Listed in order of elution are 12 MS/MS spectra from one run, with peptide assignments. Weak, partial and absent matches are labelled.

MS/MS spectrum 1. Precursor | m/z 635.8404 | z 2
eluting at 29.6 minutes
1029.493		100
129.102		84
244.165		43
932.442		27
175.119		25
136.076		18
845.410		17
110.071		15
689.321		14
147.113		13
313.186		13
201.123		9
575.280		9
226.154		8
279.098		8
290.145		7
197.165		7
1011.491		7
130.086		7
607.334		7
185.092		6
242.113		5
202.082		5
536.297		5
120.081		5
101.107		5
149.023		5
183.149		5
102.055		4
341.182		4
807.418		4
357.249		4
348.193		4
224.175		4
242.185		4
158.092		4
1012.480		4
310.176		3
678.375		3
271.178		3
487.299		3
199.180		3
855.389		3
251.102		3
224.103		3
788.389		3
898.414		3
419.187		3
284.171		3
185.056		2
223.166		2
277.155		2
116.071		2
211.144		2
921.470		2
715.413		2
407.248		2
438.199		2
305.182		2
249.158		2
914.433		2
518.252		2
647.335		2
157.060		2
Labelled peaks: 101.107 = a1, 102.055 = immonium E, 158.092 = y1-NH3, 175.119 = y1, 183.149 = internal IP-CO, 185.092 = internal PS, 211.144 = internal IP, 224.103 = internal PSG-H2O, 224.175 = b2-H2O, 242.113 = internal PSG, 242.185 = b2, 290.145 = y2, 341.182 = internal PSGV, 419.187 = y3, 518.252 = y4, 575.280 = y5, 689.321 = y6, 788.389 = y7, 845.410 = y8, 914.433 = y9-H2O, 932.442 = y9, 1011.491 = y10-H2O, 1029.493 = y10
Peptide call: KIPSGVNGVEDR (0.99)

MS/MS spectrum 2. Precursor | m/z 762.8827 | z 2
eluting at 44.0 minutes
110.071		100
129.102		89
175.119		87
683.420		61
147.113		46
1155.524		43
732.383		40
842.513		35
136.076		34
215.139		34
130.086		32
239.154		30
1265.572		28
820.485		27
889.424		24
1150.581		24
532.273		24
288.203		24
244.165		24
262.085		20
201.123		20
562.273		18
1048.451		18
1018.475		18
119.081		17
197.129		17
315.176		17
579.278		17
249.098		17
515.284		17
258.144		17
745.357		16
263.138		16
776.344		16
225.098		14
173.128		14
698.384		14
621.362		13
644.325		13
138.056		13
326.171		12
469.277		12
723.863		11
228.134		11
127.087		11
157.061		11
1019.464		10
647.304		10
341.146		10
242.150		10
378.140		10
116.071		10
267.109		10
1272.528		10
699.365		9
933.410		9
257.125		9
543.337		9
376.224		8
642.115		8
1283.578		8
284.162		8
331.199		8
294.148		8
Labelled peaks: 110.071 = immonium H, 175.119 = y1, 262.085 = b2, 683.420 = y6, 820.485 = y7, 1150.581 = y10
Peptide call: TC(+57.02)LSNEHPLQVAR (0.90)

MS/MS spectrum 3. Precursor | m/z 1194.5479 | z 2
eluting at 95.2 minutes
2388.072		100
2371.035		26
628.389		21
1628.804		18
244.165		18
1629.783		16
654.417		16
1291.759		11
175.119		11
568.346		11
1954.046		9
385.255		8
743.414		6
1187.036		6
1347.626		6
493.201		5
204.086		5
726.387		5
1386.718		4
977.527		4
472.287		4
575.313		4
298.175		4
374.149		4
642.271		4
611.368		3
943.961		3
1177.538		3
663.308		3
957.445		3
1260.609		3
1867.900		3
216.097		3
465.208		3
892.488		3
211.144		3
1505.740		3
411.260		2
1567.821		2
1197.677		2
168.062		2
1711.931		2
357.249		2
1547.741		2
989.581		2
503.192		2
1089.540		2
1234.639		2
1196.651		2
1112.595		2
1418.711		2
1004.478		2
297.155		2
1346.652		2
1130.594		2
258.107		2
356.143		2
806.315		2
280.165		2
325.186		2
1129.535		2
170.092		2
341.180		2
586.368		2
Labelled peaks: 175.119 = y1, 356.143 = b3-H2O, 374.149 = b3, 385.255 = y3, 503.192 = b4, 628.389 = y5, 726.387 = y6-NH3, 743.414 = y6, 806.315 = b7-H2O, 1004.478 = y8-NH3, 1346.652 = y12-H2O, 1347.626 = y12-NH3, 1547.741 = y14-NH3, 1867.900 = y17-H2O, 2388.072 = precursor
Peptide call: NMQESSFSLSGAQYDDSRPIR (0.90)

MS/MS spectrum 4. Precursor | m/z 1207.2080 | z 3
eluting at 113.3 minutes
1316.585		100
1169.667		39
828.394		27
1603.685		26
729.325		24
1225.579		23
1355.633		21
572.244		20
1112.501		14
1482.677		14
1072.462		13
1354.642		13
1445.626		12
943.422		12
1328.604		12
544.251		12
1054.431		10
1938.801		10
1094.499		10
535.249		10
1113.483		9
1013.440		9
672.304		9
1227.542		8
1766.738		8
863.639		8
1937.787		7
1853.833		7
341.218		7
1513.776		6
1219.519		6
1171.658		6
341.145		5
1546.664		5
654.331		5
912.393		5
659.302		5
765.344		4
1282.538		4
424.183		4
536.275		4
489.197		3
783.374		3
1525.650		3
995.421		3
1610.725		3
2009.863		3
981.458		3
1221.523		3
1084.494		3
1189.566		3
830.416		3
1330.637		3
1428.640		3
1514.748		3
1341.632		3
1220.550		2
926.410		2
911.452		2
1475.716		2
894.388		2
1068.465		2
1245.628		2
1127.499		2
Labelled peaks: 341.145 = internal PGGE, 489.197 = internal PFED, 535.249 = y5, 544.251 = a5, 572.244 = b5, 672.304 = y6, 729.325 = y7, 765.344 = b8-H2O, 828.394 = y8, 894.388 = b9-H2O, 912.393 = b9, 926.410 = y9-NH3, 943.422 = y9, 995.421 = b10-H2O, 1013.440 = b10, 1072.462 = y10, 1094.499 = b11-H2O, 1112.501 = b11, 1219.519 = y11, 1225.579 = b12, 1316.585 = y12, 1354.642 = b13, 1445.626 = y13, 1482.677 = b14, 1546.664 = y14, 1603.685 = y15, 1610.725 = b15, 1766.738 = y16, 1853.833 = b18, 1938.801 = y18, 2009.863 = y19
Peptide call: FASEHPGGETVLEQQAGDYGTEPFEDVGHSSDAR (0.90)

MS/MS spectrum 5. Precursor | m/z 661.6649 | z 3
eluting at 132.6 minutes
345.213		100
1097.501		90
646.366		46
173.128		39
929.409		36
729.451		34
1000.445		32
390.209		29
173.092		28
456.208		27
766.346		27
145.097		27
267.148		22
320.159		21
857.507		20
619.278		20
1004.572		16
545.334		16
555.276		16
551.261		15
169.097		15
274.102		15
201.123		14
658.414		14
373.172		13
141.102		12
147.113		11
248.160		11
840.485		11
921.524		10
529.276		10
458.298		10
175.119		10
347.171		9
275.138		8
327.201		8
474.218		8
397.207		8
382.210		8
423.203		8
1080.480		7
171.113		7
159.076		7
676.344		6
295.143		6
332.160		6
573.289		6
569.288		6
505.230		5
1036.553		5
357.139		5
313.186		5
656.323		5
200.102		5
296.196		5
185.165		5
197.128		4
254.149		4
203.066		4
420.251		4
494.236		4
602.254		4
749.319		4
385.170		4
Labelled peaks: 173.128 = a2, 175.119 = y1, 201.123 = b2, 274.102 = internal SDA, 332.160 = internal PAY, 373.172 = internal VSDA, 385.170 = b4-H2O, 390.209 = y3, 456.208 = b5-H2O, 474.218 = b5, 505.230 = y4, 555.276 = b6-H2O, 573.289 = b6, 602.254 = y5-NH3, 619.278 = y5, 749.319 = y6-NH3, 766.346 = y6, 929.409 = y7, 1000.445 = y8, 1080.480 = y9-NH3, 1097.501 = y9
Peptide call: TVSDAVITVPAYFNDSQR (0.99)
Probable second peptide in the scan: TAFFQALSIPTK/2 at m/z 662.37, with 147.113 = y1, 173.092 = b2, 248.160 = y2, 320.159 = b3, 345.213 = y3, 458.298 = y4, 658.414 = y6, 729.451 = y7, 857.507 = y8, 1004.572 = y9

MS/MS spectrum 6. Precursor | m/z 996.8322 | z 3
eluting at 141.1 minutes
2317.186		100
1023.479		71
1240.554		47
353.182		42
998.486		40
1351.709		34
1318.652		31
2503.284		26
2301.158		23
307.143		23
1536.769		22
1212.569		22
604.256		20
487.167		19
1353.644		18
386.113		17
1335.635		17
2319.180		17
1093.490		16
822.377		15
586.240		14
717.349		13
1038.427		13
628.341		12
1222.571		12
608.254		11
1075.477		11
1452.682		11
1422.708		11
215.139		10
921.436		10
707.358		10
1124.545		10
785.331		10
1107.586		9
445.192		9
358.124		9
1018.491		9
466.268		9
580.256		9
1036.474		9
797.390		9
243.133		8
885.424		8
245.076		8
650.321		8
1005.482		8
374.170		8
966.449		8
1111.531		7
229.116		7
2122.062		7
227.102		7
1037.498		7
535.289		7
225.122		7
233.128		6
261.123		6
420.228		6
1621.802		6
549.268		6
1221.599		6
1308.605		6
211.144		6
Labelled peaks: 215.139 = a2, 225.122 = b2-H2O, 243.133 = b2, 307.143 = y2, 374.170 = internal PEF, 420.228 = y3, 549.268 = y4, 604.256 = internal PEFTE, 650.321 = y5, 707.358 = b6, 717.349 = internal PEFTEI, 797.390 = y6, 822.377 = b7, 921.436 = b8, 1005.482 = y8-H2O, 1023.479 = y8, 1036.474 = b9, 1075.477 = b10-H2O, 1093.490 = b10, 1212.569 = a11, 1222.571 = b11-H2O, 1240.554 = b11, 1335.635 = b12-H2O, 1351.709 = y11, 1353.644 = b12, 1422.708 = y12, 1536.769 = y14
Peptide call: ELAQQHDVDGFLVGGASLKPEFTEIC(+57.02)K (0.98)

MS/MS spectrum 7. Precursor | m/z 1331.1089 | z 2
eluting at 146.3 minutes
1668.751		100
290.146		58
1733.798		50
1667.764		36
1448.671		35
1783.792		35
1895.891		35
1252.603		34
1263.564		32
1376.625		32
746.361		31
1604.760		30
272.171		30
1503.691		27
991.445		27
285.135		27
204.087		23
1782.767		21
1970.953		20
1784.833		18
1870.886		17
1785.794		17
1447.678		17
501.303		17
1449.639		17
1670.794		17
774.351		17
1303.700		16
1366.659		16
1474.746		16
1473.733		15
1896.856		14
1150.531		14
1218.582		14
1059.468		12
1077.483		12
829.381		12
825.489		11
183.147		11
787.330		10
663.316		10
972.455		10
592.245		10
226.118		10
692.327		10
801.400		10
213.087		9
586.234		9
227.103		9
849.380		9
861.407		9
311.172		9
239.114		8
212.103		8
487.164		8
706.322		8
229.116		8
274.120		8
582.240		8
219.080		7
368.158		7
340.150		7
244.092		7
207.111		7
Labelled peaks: 285.135 = b2, 290.146 = y2, 592.245 = b5, 663.316 = y5-H2O, 774.351 = b7-H2O, 991.445 = y7, 1670.794 = b14
Peptide call: HFGSYVTHETHNFIYFYLDDR (0.60); alternatively something unlisted (0.40)

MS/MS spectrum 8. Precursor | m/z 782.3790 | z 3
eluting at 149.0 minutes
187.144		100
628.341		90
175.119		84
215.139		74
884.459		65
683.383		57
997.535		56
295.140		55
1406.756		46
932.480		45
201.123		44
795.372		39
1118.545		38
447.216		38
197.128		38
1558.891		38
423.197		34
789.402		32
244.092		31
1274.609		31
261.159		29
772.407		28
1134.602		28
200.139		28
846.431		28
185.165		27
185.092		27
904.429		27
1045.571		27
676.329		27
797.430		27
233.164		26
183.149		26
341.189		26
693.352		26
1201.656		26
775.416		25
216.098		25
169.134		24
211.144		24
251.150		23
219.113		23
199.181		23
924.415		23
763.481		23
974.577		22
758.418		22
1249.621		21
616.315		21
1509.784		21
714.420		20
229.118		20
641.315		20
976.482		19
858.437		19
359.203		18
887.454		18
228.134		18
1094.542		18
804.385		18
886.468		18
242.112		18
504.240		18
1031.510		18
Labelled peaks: 187.144 = a2, 197.128 = b2-H2O, 215.139 = b2, 1274.609 = y11
Peptide call: TIVWNGPM(+15.99)GVFEMDKFATGTK (0.55); alternatively TIVWNGPMGVFEM(+15.99)DKFATGTK (0.05); alternatively something unlisted (0.40)
The doubt is over which residue is modified.

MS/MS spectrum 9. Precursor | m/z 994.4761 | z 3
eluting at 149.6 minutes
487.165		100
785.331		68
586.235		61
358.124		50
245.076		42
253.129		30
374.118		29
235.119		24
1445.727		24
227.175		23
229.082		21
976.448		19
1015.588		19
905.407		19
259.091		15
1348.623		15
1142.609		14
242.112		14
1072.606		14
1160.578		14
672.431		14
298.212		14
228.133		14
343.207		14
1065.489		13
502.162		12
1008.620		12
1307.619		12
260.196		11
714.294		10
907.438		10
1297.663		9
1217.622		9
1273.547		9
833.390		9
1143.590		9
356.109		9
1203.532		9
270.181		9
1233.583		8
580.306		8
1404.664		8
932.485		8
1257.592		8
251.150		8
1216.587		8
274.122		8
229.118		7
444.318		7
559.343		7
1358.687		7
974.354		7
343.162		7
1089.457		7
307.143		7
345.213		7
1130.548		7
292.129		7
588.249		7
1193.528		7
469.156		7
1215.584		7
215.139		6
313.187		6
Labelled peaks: 260.196 = y2, 444.318 = y4, 559.343 = y5, 672.431 = y6, 1015.588 = y9, 1072.606 = y10, 1193.528 = b10, 1203.532 = b21-NH3^2+
Peptide call: GEKPTM(+15.99)QNYQVDLNDC(+57.02)GPM(+15.99)VLDALIK (0.90)

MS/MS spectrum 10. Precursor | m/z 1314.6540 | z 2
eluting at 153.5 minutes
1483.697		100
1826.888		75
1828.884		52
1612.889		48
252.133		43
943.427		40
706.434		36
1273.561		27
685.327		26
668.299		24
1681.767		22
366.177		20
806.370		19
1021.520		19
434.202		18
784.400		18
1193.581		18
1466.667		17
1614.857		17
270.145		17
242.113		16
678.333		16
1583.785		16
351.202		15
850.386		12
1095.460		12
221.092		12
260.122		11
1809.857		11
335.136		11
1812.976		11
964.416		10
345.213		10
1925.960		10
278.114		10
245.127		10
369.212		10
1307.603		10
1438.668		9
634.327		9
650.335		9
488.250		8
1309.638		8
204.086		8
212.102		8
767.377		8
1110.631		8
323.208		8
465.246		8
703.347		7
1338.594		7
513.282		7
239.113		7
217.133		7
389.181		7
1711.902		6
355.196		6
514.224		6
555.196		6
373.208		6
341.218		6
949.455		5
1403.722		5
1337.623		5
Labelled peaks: 252.133 = internal PAT-H2O, 270.145 = internal PAT, 335.136 = internal GYN, 355.196 = internal PISG, 369.212 = internal PATV, 434.202 = b4, 514.224 = b5-NH3, 634.327 = y5, 678.333 = internal PISGWH, 685.327 = b7-H2O, 703.347 = b7, 784.400 = b8-H2O, 806.370 = y7, 943.427 = y8, 1273.561 = y11, 1466.667 = y13-NH3, 1483.697 = y13, 1809.857 = y16-NH3, 1826.888 = y16, 1925.960 = y17
Peptide call: VGYNPATVPFVPISGWHGDNMIEK (0.90)

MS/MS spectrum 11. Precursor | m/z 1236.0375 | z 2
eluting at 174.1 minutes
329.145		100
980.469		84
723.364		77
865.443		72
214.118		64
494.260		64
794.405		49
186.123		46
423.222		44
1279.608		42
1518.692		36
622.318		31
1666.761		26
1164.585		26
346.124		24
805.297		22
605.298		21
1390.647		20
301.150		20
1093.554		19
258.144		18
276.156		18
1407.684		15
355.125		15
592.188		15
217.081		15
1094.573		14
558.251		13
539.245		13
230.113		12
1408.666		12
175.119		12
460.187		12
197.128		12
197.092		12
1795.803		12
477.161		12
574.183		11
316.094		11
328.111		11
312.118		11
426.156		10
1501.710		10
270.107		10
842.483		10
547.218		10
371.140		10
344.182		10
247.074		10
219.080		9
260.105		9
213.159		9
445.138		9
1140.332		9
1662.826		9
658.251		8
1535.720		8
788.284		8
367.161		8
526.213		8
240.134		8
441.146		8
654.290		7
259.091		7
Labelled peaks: 186.123 = a2, 197.092 = b2-NH3, 214.118 = b2, 217.081 = internal SE, 219.080 = internal MS, 230.113 = internal TQ, 247.074 = internal DM, 258.144 = y2-H2O, 259.091 = internal EE, 260.105 = internal MQ, 276.156 = y2, 301.150 = a3, 312.118 = b3-NH3, 328.111 = internal SEE-H2O, 329.145 = b3, 346.124 = internal SEE, 423.222 = y3, 460.187 = b4, 477.161 = internal MSEE, 494.260 = y4, 547.218 = b5, 605.298 = y5-NH3, 622.318 = y5, 658.251 = b6-H2O, 723.364 = y6, 788.284 = b7-NH3, 794.405 = y7, 805.297 = b7, 865.443 = y8, 980.469 = y9, 1093.554 = y10, 1164.585 = y11, 1279.608 = y12, 1390.647 = y13-NH3, 1407.684 = y13, 1518.692 = y14-NH3, 1535.720 = y14, 1666.761 = y15, 1795.803 = y16
Peptide call: NVDMSEEMQQDAIDAATQAFEK (0.99)

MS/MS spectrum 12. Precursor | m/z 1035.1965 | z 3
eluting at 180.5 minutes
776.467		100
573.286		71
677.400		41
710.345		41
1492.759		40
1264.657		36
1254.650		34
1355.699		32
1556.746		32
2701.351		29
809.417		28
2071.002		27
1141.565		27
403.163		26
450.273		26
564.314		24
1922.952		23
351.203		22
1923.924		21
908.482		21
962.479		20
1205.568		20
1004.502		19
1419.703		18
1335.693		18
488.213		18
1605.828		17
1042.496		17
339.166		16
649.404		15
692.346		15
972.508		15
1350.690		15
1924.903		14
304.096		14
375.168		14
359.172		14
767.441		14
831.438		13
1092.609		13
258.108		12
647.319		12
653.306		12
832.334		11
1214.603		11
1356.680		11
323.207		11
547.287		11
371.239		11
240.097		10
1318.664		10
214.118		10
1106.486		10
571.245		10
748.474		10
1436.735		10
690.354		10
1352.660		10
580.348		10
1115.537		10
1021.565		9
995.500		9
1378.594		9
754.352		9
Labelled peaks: 240.097 = b3-H2O, 258.108 = b3, 351.203 = internal PPGV, 359.172 = internal PGFG, 450.273 = internal PPGVV, 488.213 = internal PGFGE, 564.314 = internal PPGVVN, 573.286 = y5, 580.348 = internal PGVVNI, 692.346 = y6-H2O, 710.345 = y6, 809.417 = y7, 908.482 = y8, 962.479 = y19^2+, 1021.565 = y9, 1092.609 = y10, 1264.657 = y12, 1318.664 = y13-NH3, 1335.693 = y13, 1419.703 = y14-NH3, 1436.735 = y14, 1923.924 = y19
Peptide call: EAGFPPGVVNIVPGFGETAGDALVVHPDVDK (0.90)

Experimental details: Species sampled: Schistosoma mansoni. The proteins underwent trypsin digestion.